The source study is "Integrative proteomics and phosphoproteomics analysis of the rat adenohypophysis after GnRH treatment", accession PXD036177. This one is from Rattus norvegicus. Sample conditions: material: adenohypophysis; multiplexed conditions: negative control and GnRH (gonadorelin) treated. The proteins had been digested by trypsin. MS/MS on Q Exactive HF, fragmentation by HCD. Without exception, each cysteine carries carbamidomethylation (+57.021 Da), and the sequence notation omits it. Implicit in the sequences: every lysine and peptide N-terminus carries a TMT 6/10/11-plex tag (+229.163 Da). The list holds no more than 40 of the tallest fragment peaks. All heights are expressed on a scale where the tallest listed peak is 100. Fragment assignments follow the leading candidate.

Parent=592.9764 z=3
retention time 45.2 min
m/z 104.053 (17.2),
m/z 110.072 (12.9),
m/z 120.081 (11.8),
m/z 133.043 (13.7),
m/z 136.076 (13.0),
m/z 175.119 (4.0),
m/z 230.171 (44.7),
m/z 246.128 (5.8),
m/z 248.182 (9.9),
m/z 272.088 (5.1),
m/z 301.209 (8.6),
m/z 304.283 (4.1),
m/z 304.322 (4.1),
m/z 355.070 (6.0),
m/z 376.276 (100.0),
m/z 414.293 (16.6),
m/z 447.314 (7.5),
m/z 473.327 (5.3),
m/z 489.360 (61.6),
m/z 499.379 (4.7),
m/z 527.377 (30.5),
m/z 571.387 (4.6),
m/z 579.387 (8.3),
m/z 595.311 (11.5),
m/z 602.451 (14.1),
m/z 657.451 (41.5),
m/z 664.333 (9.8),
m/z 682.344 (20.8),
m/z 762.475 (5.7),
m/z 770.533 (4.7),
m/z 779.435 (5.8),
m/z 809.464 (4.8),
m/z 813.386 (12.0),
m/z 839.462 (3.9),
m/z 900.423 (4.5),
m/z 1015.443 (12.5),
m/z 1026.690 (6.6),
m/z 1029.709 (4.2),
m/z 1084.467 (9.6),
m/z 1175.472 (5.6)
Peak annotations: y1 at 376.276, y2 at 489.360, tag ion at 230.171, b4 at 682.344, immonium M at 104.053, immonium C(cam) at 133.043, immonium Y at 136.076, b7 at 1015.443, b5 at 813.386, b3 at 595.311, b4-H2O at 664.333, y4 at 762.475, b8 at 1175.472, b6 at 900.423
Likeliest peptide: MYASMSDCLIK (secure, 99%)
Chemical formula: C71[13C]8H131N15[15N]2O22S3; Error: +2.7 ppm; Explained intensity: 58%; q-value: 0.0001; Organism: Rattus norvegicus; Stretches of unproven order: M1-A3